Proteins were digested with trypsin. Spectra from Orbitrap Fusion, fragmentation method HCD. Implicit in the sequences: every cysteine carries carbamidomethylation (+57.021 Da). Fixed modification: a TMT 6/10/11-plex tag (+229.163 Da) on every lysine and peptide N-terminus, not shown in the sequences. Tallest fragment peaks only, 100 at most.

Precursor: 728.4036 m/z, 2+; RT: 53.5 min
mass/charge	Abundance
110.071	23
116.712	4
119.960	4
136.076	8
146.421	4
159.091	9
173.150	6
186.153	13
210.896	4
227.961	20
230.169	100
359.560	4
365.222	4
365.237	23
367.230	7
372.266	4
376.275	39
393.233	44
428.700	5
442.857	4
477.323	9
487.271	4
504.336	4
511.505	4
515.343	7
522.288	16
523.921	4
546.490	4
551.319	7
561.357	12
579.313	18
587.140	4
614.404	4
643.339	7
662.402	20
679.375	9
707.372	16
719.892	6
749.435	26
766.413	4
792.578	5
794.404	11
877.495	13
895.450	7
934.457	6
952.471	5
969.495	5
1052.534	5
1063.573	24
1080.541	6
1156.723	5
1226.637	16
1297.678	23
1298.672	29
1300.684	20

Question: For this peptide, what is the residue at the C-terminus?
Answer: K (lysine).

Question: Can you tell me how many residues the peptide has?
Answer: 8 residues.

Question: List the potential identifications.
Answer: YWQSTGQK (confidence 0.99)

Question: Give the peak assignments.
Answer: y1 = 376.28 | y2 = 504.34 | y3 = 561.36 | y4 = 662.40 | y5 = 749.44 | y6 = 877.50 | y7 = 1063.57 | b1 = 393.23 | b2 = 579.31 | b3 = 707.37 | b4 = 794.40 | b5 = 895.45 | b6 = 952.47 | b7 = 1080.54 | b6-H2O = 934.46 | a1 = 365.24 | a2 = 551.32 | a3 = 679.38 | a4 = 766.41 | a7 = 1052.53 | precursor-NH3++ = 719.89 | imm. Y = 136.08 | imm. W = 159.09 | cleaved tag = 230.17